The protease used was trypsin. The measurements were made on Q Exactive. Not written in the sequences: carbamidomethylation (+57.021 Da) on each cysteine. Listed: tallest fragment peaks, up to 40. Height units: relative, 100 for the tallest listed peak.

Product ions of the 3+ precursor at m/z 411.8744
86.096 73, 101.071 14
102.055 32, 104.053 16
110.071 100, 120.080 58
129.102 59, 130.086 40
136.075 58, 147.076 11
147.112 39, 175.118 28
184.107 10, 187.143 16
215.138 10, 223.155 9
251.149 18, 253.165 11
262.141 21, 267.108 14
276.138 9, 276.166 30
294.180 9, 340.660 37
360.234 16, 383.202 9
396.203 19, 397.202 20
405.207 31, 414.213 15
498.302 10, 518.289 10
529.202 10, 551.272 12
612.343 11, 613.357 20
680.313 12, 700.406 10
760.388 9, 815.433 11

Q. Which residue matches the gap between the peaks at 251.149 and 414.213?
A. A gap of 163.064 fits tyrosine (Y), residue mass 163.063.

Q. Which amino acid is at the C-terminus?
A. Residue: lysine (K).

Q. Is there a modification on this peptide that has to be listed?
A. Modifications to report: none.

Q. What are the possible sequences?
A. HLYHELYMK
Confidence: secure, 99%

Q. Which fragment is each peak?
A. 86.096 immonium L/I, 102.055 immonium E, 104.053 immonium M, 110.071 immonium H, 129.102 y1-H2O, 130.086 y1-NH3, 136.075 immonium Y, 147.112 y1, 223.155 a2, 251.149 b2, 267.108 internal-HE, 276.138 b4^2, 340.660 b5^2, 396.203 b3-H2O, 397.202 b6^2, 414.213 b3, 551.272 b4, 680.313 b5